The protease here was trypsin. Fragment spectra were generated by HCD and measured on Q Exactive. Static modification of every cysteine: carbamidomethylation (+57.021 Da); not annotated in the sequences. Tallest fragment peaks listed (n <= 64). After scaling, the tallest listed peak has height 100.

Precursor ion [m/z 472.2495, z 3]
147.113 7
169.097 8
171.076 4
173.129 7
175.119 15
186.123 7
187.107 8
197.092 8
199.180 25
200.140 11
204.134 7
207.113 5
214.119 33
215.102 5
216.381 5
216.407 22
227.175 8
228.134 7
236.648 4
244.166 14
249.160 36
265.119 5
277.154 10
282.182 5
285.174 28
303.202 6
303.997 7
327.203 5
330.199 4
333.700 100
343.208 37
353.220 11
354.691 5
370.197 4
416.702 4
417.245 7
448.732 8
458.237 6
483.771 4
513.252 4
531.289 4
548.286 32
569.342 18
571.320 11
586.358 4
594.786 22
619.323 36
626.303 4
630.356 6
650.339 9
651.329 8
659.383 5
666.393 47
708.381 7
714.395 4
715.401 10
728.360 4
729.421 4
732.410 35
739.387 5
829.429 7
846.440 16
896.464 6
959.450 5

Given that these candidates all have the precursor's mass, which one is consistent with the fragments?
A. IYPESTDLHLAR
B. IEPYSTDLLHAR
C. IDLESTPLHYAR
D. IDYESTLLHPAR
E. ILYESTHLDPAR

Option E.

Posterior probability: 0.99
Annotated peaks: [(175.119, "y1"), (199.180, "a2"), (227.175, "b2"), (343.208, "y3"), (354.691, "y6++"), (448.732, "y8++"), (458.237, "y4"), (513.252, "y9++"), (571.320, "y5"), (594.786, "y10++"), (651.329, "y11++"), (708.381, "y6"), (896.464, "y8")]